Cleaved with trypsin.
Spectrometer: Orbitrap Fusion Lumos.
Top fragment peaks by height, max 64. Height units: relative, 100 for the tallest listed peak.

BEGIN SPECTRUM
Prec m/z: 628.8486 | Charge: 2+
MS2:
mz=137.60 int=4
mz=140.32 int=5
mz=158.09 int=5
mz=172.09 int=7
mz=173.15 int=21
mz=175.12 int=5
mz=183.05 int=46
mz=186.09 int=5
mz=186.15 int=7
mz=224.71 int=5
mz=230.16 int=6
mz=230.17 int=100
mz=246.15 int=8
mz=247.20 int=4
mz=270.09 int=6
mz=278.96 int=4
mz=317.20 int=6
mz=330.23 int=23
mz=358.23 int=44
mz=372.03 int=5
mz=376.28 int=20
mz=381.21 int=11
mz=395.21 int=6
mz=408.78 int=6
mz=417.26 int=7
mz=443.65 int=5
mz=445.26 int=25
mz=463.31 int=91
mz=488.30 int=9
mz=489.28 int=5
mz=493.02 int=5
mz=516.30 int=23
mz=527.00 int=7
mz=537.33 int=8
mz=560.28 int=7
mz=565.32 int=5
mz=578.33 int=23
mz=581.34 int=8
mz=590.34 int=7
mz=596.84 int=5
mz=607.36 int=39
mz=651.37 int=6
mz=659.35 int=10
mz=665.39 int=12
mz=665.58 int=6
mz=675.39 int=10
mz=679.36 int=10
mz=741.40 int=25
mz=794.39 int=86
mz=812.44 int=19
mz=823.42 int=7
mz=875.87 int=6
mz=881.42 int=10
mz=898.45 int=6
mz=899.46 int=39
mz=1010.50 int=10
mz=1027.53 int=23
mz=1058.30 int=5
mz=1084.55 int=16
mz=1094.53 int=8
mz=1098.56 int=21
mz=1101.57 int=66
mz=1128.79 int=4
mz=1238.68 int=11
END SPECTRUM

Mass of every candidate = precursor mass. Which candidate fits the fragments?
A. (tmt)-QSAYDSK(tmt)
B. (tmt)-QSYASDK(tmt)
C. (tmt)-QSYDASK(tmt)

Selected: A, (tmt)-QSAYDSK(tmt). Matched b and y ions by option: 12 for A, 8 for B and 8 for C.

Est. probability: 0.99
Explained peaks: [(230.17, "intact tag"), (463.31, "y(2)+"), (794.39, "b(5)+"), (358.23, "b(1)+"), (899.46, "y(6)+"), (741.40, "y(4)+"), (445.26, "b(2)+"), (516.30, "b(3)+"), (578.33, "y(3)+"), (330.23, "a(1)+"), (376.28, "y(1)+"), (812.44, "y(5)+"), (679.36, "b(4)+"), (881.42, "b(6)+"), (488.30, "a(3)+"), (417.26, "a(2)+"), (651.37, "a(4)+")]